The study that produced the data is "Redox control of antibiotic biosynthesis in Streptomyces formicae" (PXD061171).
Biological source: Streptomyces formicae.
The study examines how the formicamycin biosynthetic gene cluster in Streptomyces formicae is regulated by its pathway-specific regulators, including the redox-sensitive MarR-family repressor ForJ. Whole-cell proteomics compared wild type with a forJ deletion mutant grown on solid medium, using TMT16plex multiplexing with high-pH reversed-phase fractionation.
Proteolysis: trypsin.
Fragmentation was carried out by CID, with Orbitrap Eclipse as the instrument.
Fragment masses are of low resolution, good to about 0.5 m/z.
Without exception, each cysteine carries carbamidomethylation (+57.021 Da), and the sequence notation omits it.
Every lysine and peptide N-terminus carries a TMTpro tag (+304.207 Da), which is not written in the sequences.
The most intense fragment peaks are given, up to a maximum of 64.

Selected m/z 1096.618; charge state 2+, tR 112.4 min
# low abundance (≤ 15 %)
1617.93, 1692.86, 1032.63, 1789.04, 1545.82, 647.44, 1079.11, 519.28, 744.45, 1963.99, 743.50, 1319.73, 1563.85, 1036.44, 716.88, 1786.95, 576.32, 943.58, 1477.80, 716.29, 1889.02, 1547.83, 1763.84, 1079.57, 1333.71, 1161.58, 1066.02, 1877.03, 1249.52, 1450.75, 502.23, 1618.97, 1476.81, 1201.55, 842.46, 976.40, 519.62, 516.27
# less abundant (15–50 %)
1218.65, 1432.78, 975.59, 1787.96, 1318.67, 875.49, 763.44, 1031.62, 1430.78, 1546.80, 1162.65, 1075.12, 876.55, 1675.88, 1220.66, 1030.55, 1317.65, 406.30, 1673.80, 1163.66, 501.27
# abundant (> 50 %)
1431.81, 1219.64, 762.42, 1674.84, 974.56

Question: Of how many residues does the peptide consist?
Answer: Its length is 19 residues.

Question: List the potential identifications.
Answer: TIGADLVGMSTVLEAIAAR, probability 0.99

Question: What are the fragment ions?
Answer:
406.30: b1
501.27: y5
502.23: y5 isotope
516.27: y10++
519.28: b2
576.32: b3
647.44: b4
743.50: y7
744.45: b5-H2O
762.42: b5
763.44: b5 isotope
842.46: y8
875.49: b6
876.55: b6 isotope
943.58: y9
974.56: b7
975.59: b7 isotope
1030.55: y10
1031.62: b8
1032.63: b8 isotope
1161.58: y11
1162.65: b9
1163.66: b9 isotope
1201.55: y12-NH3
1218.65: y12
1249.52: b10
1317.65: y13
1333.71: b11-NH3
1430.78: y14
1431.81: b12-H2O
1432.78: b12-H2O isotope
1545.82: y15
1673.80: y17
1786.95: y18

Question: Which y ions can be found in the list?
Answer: y5, y7, y8, y9, y10, y11, y12, y13, y14, y15, y17 and y18.

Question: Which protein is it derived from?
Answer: Purine nucleoside phosphorylase (KY5_5050c, A0A291QES9), residues 205 to 223.

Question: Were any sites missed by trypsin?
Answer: No missed cleavages.